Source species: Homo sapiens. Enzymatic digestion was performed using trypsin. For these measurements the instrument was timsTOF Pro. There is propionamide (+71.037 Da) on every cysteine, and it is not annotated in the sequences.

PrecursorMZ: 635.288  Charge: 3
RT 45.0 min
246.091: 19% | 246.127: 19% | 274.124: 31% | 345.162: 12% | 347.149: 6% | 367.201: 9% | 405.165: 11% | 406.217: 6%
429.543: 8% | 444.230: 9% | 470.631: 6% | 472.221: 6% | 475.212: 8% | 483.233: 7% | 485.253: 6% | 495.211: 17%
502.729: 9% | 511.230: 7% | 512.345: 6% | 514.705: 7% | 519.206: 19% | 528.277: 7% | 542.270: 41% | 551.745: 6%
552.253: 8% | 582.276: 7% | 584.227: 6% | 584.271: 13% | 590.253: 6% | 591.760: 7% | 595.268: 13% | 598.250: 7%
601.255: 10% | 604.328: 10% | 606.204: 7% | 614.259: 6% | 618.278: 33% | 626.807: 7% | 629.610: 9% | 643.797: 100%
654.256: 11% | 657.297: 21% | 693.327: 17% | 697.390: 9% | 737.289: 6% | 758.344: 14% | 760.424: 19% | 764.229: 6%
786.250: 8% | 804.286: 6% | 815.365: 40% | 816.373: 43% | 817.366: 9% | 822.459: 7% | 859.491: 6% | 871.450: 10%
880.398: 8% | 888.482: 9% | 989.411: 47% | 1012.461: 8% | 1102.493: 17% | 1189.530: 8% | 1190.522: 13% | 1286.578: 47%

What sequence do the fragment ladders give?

Precursor m/z 635.288 at 3+ works out to 1902.842 Da neutral mass.

y ladder, starting at 19.018 for water plus a proton, read from the C-terminus:
y 542.270: +523.252 = an unread stretch
y 657.297: +115.027 = D
y 758.344: +101.047 = T
y 815.365: +57.021 = G
y 989.411: +174.046 = C(+71.04)
y 1102.493: +113.082 = L/I
y 1189.530: +87.037 = S
y 1286.578: +97.048 = P
Delta (MH+ - last y): 617.27 = an unread stretch

For the b series, read from the N-terminus and start from a proton (1.007):
b2 274.124: +273.117 = possibly C(+71.04) + V, or S + W (order not shown)
b3 405.165: +131.041 = M
b4 519.206: +114.041 = N
b5 618.278: +99.072 = V

These steps get as far as [273.117]MNVPSLCGTD[523.252], leaving the gaps open. I and L are not distinguished.

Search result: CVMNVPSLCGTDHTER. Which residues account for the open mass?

273.117 Da is C(pam)V, whose residues add up to 273.115.
523.252 Da is HTER, whose residues add up to 523.250.
The peptide's calculated mass is 1902.839 Da.

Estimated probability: 99%
Ion assignments:
ion	m/z
y(4)	542.27
y(5)	657.30
y(6)	758.34
y(7)	815.37
y(8)	989.41
y(8)^2+	495.21
y(9)	1102.49
y(9)^2+	551.75
y(10)	1189.53
y(10)^2+	595.27
y(11)	1286.58
y(11)^2+	643.80
y(12)^2+	693.33
b(2)	274.12
b(3)	405.17
b(4)	519.21
b(5)	618.28
b(5)-17	601.26
a(2)	246.13
p-17^3+	629.61
int. MN	246.09
int. VMN	345.16
int. VMNV	444.23
int. PSLC	472.22